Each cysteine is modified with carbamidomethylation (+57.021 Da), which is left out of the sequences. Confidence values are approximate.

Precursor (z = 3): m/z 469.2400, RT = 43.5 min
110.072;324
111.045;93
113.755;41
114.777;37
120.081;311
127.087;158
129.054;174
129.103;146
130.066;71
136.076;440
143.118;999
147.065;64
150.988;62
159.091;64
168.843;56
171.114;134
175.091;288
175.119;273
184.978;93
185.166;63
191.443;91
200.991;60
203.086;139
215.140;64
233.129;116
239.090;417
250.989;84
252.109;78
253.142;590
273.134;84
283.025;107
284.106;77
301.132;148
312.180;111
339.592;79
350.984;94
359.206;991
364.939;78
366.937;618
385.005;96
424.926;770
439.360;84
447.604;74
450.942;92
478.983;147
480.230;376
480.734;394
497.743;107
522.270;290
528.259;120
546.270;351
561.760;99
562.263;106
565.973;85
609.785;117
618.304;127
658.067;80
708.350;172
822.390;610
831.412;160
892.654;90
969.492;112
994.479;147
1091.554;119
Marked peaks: 175.12 y1 | 359.21 y3 | 522.27 y4 | 708.35 y5 | 822.39 y6 | 480.23 y7^2 | 561.76 y8^2 | 618.30 y9^2 | 171.11 b2 | 609.79 y9-17^2 | 143.12 a2 | 528.26 internal LYHN | 110.07 immonium H | 136.08 immonium Y | 159.09 immonium W | 480.73 y7^2 isotope | 562.26 y8^2 isotope
Match: GLLYHNWYPSR
Posterior probability: 0.99
Mods: none; Calculated mass: 1404.6939 Da; Precursor mass error: +3.1 ppm; Intensity explained: 44%; From protein: UDP-N-acetylglucosamine--dolichyl-phosphate N-acetylglucosaminephosphotransferase (DPAGT1, Q9H3H5); Position in protein: 237-247; Organism: Homo sapiens

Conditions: The material is from Homo sapiens. The peptide ions were fragmented by HCD.